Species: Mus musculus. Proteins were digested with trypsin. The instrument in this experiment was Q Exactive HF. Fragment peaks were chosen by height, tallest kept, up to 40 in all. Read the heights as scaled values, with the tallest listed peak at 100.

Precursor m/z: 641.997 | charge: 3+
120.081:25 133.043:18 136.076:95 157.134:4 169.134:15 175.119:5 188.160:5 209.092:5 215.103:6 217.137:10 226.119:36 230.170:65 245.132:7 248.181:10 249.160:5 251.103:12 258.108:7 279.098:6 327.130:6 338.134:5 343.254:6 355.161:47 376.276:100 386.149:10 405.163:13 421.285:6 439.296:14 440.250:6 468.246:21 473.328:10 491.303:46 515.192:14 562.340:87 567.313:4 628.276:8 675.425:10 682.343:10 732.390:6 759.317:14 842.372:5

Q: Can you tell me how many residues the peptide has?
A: 14 amino acid residues.

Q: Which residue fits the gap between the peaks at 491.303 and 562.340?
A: The residue matching the gap of 71.037 is alanine (A), residue mass 71.037.

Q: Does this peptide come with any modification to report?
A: Modified: yes (carbamidomethylation on C3 and a TMT 6/10/11-plex tag on K14).

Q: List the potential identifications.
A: LMC[+57.0215]PQEIVDYIADK[+229.1629] [almost certain, 99%]

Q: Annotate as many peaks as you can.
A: 133.043 imm(C(cam)) | 136.076 imm(Y) | 215.103 internal VD | 217.137 a2 | 226.119 internal PQ | 230.170 intact tag | 245.132 b2 | 251.103 internal DY-CO | 258.108 internal QE | 279.098 internal DY | 355.161 internal PQE | 376.276 y1 | 386.149 internal C[+57.0215]PQ | 405.163 b3 | 468.246 internal PQEI | 491.303 y2 | 515.192 internal C[+57.0215]PQE | 562.340 y3 | 567.313 internal PQEIV | 675.425 y4 | 682.343 internal PQEIVD | 759.317 b6

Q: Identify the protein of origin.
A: Acyl carrier protein, mitochondrial (Ndufab1, Q9CR21), residues 138 to 151.